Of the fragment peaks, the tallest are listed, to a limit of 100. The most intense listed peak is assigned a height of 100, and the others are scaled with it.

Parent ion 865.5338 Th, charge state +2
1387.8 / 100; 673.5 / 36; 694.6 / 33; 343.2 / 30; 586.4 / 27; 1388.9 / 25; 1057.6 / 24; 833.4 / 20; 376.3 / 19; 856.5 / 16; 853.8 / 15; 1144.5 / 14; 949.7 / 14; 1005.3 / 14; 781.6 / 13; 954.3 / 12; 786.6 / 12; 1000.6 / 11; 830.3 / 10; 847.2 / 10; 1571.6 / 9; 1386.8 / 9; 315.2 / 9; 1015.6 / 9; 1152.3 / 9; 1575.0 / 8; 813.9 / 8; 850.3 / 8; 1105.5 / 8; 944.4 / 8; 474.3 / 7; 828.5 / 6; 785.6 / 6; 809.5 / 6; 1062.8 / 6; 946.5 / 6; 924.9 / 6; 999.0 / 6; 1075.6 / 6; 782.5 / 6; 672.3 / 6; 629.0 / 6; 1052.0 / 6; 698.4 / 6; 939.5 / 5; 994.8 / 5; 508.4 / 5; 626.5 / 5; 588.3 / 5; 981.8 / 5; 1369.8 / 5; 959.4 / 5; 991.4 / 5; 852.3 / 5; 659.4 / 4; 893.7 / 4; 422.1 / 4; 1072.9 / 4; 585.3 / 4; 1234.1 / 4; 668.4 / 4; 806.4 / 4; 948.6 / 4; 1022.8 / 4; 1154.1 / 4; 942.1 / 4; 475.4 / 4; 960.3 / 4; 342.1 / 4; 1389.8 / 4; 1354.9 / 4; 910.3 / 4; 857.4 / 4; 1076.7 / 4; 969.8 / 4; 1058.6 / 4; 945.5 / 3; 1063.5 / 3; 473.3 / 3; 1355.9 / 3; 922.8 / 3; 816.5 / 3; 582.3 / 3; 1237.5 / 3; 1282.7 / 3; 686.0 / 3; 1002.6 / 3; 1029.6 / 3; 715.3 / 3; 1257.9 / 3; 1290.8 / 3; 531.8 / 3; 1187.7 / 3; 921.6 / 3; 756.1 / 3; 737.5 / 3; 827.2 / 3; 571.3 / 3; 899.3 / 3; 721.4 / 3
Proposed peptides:
1) (+229.16)-IPGGNIYISPLK(+229.16)	0.99
Mods: a TMT 6/10/11-plex tag on the N-terminus and a TMT 6/10/11-plex tag on K12; Elemental formula: C76[13C]8H138N16[15N]2O20; Calculated mass: 1729.0544 Da; Precursor error: -0.8 ppm; Cleavages seen: 8 of 11; Organism: Homo sapiens
Labelled peaks: 315.2: a1, 343.2: b1, 376.3: y1, 586.4: y3, 668.4: b5, 673.5: y4, 694.6: y11^2, 781.6: b6, 782.5: b6 isotope, 786.6: y5, 856.5: precursor-H2O^2, 944.4: b7, 945.5: b7 isotope, 949.7: y6, 1057.6: b8, 1058.6: b8 isotope, 1062.8: y7, 1144.5: b9, 1290.8: y10, 1354.9: b11, 1355.9: b11 isotope, 1369.8: y11-H2O, 1387.8: y11, 1388.9: y11 isotope

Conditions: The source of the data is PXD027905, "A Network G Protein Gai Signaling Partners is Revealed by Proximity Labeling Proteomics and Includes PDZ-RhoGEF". The analysed material came from Homo sapiens. Protein cleavage by trypsin. Peptides were fragmented with CID and the spectra were recorded on Orbitrap Fusion. Expect fragment mass errors of up to 0.5 m/z.